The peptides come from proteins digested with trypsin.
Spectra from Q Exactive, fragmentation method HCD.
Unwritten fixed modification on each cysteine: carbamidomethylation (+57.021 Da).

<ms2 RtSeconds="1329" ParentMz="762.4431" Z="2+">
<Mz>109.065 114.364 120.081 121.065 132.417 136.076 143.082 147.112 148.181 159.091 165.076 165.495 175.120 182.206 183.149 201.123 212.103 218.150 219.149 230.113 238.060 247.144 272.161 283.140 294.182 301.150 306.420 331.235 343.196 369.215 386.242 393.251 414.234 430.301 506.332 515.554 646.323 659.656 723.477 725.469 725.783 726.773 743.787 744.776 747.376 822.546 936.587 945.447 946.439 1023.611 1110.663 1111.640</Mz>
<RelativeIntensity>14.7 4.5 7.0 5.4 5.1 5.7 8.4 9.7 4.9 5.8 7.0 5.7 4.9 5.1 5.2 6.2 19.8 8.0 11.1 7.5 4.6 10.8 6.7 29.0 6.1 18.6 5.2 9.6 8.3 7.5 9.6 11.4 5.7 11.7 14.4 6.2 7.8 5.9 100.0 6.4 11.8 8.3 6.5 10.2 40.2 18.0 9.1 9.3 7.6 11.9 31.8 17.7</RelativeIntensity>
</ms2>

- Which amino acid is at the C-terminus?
  K, that is, lysine.

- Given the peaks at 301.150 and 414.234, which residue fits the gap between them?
  The two peaks differ by 113.084; this matches leucine or isoleucine (L/I), residue mass 113.084.

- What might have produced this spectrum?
  1) AASALSSNVPPVVLAK | 99%

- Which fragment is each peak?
  723.48 is y7; 1110.66 is y11; 283.14 is b4-H2O; 212.10 is b3-H2O; 301.15 is b4; 822.55 is y8; 506.33 is int PPVVL; 1023.61 is y10; 430.30 is y4; 393.25 is int VPPV; 147.11 is y1; 386.24 is a5; 331.24 is y3; 936.59 is y9; 143.08 is b2; 343.20 is int ASAL; 218.15 is y2; 230.11 is b3; 272.16 is int SAL; 201.12 is y2-NH3; 294.18 is int VPP; 414.23 is b5

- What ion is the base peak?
  The peak at m/z 723.477 comes from y7, that is, the last 7 residues (PPVVLAK), charge 1+.